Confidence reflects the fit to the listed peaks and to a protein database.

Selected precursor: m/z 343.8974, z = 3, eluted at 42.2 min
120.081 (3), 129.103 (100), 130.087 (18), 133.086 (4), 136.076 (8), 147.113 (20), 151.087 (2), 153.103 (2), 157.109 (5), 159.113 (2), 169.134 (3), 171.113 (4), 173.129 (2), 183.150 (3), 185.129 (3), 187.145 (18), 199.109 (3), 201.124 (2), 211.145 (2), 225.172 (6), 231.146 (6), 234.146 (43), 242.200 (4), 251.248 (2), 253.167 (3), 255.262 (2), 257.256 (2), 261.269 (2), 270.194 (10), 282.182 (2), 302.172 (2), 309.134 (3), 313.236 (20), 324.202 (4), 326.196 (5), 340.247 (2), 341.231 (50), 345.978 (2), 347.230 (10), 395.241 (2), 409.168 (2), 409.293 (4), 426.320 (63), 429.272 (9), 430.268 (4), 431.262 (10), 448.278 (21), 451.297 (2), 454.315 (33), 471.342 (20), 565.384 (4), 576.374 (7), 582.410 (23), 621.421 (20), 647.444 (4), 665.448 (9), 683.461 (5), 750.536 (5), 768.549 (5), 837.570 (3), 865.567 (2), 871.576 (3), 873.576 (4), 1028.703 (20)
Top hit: RLALKTLSK [0.99]
Modifications: none; Chemical formula: C46H88N14O12; Calculated mass: 1028.6706 Da; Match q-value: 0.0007; Source protein: Pre-rRNA-processing protein TSR1 homolog (TSR1, Q2NL82); Position in protein: 34-42; Organism: Homo sapiens; Residues the ladder does not order: none
Ion assignments: 129.103 is y1-H2O | 426.320 is a4 | 341.231 is b3 | 234.146 is y2 | 454.315 is b4 | 582.410 is b5 | 448.278 is y4 | 147.113 is y1 | 313.236 is a3 | 130.087 is y1-NH3 | 347.230 is y3 | 270.194 is b2 | 665.448 is b6-H2O | 576.374 is y5 | 683.461 is b6 | 565.384 is b5-NH3 | 242.200 is a2 | 430.268 is y4-H2O | 873.576 is y8 | 324.202 is b3-NH3 | 253.167 is b2-NH3 | 185.129 is internal LA | 201.124 is internal LS | 865.567 is b8-H2O | 302.172 is internal TLS | 173.129 is internal LS-CO

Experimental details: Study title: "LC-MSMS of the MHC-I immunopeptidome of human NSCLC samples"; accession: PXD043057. The origin of the sample is Homo sapiens. The peptides were not produced by a protease digestion step. Note that the instrument was orbitrap.